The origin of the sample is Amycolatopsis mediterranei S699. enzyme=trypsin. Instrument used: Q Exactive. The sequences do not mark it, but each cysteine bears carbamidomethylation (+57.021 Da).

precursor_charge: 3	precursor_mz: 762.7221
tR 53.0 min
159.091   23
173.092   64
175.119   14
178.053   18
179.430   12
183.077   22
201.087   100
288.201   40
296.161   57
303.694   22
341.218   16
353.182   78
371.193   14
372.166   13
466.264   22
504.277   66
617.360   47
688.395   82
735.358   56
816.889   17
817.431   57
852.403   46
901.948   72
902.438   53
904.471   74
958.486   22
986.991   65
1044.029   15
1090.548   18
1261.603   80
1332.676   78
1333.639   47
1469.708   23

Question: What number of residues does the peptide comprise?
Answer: It has 21 residues.

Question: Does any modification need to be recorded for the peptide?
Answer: No reportable modification.

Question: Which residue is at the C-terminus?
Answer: Arginine (R)

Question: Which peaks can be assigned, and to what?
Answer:
m/z 175.12: y1
m/z 288.20: y2
m/z 504.28: y4
m/z 617.36: y5
m/z 688.40: y6
m/z 904.47: y8
m/z 1090.55: y9
m/z 1261.60: y11
m/z 816.89: y14^2
m/z 852.40: y15^2
m/z 901.95: y16^2
m/z 958.49: y17^2
m/z 986.99: y18^2
m/z 201.09: b2
m/z 371.19: b4
m/z 817.43: b8
m/z 1469.71: b14
m/z 735.36: b14^2
m/z 183.08: b2-18
m/z 296.16: b3-18
m/z 353.18: b4-18
m/z 466.26: b5-18
m/z 173.09: a2
m/z 341.22: internal GLVA
m/z 372.17: internal AYH
m/z 159.09: immonium W

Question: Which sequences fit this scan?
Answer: EALGLVAYHAGNWSEALSELR
Conf.: confident

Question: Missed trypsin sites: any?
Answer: None present.